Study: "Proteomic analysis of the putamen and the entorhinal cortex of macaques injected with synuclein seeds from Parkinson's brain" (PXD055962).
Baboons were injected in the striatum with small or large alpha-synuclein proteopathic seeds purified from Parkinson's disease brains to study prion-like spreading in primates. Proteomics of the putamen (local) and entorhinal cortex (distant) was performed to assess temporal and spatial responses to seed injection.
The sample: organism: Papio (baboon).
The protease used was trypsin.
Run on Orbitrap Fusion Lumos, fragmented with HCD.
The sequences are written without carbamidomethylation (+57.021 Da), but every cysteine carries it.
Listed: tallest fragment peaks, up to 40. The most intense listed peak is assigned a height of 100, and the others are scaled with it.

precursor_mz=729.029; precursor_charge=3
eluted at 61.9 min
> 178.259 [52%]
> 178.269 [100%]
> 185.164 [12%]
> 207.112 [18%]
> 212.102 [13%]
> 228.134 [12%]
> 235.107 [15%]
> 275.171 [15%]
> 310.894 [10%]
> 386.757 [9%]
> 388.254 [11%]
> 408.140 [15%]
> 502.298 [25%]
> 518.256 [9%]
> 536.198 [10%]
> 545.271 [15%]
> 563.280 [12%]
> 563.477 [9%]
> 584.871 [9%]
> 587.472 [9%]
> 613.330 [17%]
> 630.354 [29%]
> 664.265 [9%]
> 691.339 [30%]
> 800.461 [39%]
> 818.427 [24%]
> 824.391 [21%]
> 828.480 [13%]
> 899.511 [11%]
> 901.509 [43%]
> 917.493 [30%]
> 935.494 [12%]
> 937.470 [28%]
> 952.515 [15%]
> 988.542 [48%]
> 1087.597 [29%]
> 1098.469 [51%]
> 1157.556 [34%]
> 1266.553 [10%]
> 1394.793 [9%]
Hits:
#1 YAGSALQYEDVSTAVQNLQK - 0.99
Modifications: none
Elemental formula: C95H149N25O34
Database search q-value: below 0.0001
Neutral mass: 2184.065 Da
Labelled peaks:
a2: 207.112
int(VQ): 228.134
b2: 235.107
y2: 275.171
y3: 388.254
int(YED): 408.140
y4: 502.298
int(QYED): 536.198
b6-H2O: 545.271
b6: 563.280
y5-NH3: 613.330
y5: 630.354
b7: 691.339
y7: 800.461
y8: 901.509
y9: 988.542
y10: 1087.597
b10: 1098.469
b12-H2O: 1266.553